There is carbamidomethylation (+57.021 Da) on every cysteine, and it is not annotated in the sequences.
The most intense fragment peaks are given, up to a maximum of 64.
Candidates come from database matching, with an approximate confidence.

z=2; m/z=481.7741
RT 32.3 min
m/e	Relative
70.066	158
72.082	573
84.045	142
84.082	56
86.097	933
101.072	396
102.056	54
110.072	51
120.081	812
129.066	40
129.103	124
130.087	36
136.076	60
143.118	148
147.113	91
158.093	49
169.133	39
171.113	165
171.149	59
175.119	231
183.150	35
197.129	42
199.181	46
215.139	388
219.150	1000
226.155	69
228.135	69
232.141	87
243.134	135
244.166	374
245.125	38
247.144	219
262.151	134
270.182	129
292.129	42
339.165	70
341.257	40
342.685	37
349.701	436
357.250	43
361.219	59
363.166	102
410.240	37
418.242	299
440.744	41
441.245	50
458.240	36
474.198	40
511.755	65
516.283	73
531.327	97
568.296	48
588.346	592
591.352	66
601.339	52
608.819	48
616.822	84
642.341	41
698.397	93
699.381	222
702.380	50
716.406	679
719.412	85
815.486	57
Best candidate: FVQGLGVSR 0.99
Mods: none
Molecular formula: C43H71N13O12
Error: -0.9 ppm
Intensity explained: 70%
Cleavages seen: 7 of 8
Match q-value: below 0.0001
Protein match: Transcriptional regulator (FRAAL2174, Q0RNR3)
Residues: 360-368
Ion assignments:
ion	m/z
imm. V	72.082
imm. Q-NH3	84.045
imm. L/I	86.097
imm. Q	101.072
imm. F	120.081
GL-CO internal	143.118
y1-NH3	158.093
GL internal	171.113
y1	175.119
a2	219.150
VQ internal	228.135
y2-NH3	245.125
b2	247.144
y2	262.151
LGV internal	270.182
y7-H2O++	349.701
y3	361.219
y4	418.242
y5	531.327
y6	588.346
y7-H2O	698.397
y7-NH3	699.381
y7	716.406

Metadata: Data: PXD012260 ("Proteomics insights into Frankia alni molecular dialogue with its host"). Sample: Frankia alni ACN14a. The sample: strain: ACN14a. The sample was digested using trypsin. Data acquired on Q Exactive.